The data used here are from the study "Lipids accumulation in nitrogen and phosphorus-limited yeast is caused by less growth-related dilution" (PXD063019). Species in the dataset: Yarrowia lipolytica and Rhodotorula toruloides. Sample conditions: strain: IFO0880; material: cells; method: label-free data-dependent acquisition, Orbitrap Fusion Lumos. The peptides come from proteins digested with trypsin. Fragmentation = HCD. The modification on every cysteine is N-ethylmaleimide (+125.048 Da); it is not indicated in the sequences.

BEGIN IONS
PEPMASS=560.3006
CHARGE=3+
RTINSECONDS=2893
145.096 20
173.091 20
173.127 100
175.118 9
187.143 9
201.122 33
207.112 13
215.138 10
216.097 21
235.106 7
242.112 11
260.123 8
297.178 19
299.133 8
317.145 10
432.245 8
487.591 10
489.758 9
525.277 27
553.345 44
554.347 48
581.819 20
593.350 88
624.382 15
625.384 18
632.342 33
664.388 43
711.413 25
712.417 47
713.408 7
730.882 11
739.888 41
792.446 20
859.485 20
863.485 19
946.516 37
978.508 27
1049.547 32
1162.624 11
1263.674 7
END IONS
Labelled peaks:
- a2, 173.127
- y1, 175.118
- internal TL-CO, 187.143
- b2, 201.122
- internal TL, 215.138
- internal SQ, 216.097
- y5(2+), 297.178
- internal SQT-H2O, 299.133
- internal SQT, 317.145
- y8(2+), 432.245
- y9(2+), 489.758
- y10(2+), 525.277
- y11(2+), 581.819
- y5, 593.350
- y12(2+), 632.342
- y6, 664.388
- y14-H2O(2+), 730.882
- y14(2+), 739.888
- y7, 792.446
- y8, 863.485
- y9, 978.508
- y10, 1049.547
- y11, 1162.624
- y12, 1263.674
Peptide call: SLSQTLADAQAPAHIR [secure, 99%]
Modified residues: none; Formula: C71H119N23O24; Matched intensity: 64%; Cleavages seen: 10 of 15; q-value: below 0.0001; Neutral mass: 1677.880 Da; Termini: one end was not made by the enzyme